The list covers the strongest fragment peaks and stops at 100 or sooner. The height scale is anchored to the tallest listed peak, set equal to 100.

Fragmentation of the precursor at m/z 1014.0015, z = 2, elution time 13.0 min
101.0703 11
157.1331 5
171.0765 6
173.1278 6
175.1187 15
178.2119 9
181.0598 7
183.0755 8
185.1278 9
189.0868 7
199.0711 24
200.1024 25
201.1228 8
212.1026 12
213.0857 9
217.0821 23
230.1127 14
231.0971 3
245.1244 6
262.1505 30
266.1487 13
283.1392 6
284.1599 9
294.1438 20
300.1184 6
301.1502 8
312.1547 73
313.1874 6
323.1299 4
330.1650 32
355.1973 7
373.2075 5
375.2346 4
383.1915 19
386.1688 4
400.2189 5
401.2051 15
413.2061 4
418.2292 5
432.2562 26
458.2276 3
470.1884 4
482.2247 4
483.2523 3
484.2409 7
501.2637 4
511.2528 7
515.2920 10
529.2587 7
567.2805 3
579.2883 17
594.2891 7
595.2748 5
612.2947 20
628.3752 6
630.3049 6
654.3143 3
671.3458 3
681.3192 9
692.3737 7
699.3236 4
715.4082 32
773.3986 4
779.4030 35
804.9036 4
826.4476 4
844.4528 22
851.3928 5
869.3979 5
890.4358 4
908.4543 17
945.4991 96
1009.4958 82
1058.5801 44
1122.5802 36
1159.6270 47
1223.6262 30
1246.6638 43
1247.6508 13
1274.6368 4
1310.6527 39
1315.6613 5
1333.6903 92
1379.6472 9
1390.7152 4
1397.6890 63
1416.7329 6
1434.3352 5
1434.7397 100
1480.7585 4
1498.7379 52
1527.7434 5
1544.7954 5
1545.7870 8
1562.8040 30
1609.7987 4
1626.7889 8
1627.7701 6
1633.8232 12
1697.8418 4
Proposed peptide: ESLAQTSSTITESLM[Oxidation]GISR
Match probability: 0.99
Formula: C82H143N23O34S
Theoretical neutral mass: 2025.9889 Da
Error: -0.2 ppm
Explained intensity: 84%
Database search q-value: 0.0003
Annotation:
y14-CH4SO	1434.7397
y9-CH4SO	945.4991
y13-CH4SO	1333.6903
y9	1009.4958
b3-H2O	312.1547
y13	1397.6890
y14	1498.7379
y11-CH4SO	1159.6270
y10-CH4SO	1058.5801
y12-CH4SO	1246.6638
y12	1310.6527
y10	1122.5802
y7	779.4030
b3	330.1650
y7-CH4SO	715.4082
y2	262.1505
y15-CH4SO	1562.8040
y11	1223.6262
y4	432.2562
internal AQ	200.1024
b2-H2O	199.0711
b2	217.0821
y8-CH4SO	844.4528
b6-H2O	612.2947
b4-H2O	383.1915
y8	908.4543
y5	579.2883
y1	175.1187
b4	401.2051
internal QT	230.1127
internal QT-H2O	212.1026
immonium Q	101.0703
y5-CH4SO	515.2920
internal LA	185.1278
internal TE-H2O	213.0857
internal AQT	301.1502
y15	1626.7889
internal SL	201.1228
b5	529.2587
a2	189.0868
b5-H2O	511.2528
y6	692.3737
internal SL-CO	173.1278
b6	630.3049
internal LAQ	313.1874
internal AQT-H2O	283.1392
y2-NH3	245.1244
y6-CH4SO	628.3752
a4	373.2075
internal LA-CO	157.1331
internal SLAQ	400.2189
y15-H2O^2	804.9036
a5	501.2637
y16	1697.8418
b7-H2O	699.3236
y3	375.2346
y8-H2O	890.4358
internal TE	231.0971

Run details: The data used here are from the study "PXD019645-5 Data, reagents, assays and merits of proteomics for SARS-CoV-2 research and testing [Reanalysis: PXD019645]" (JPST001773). enzyme=trypsin. Spectra from Orbitrap Fusion Lumos.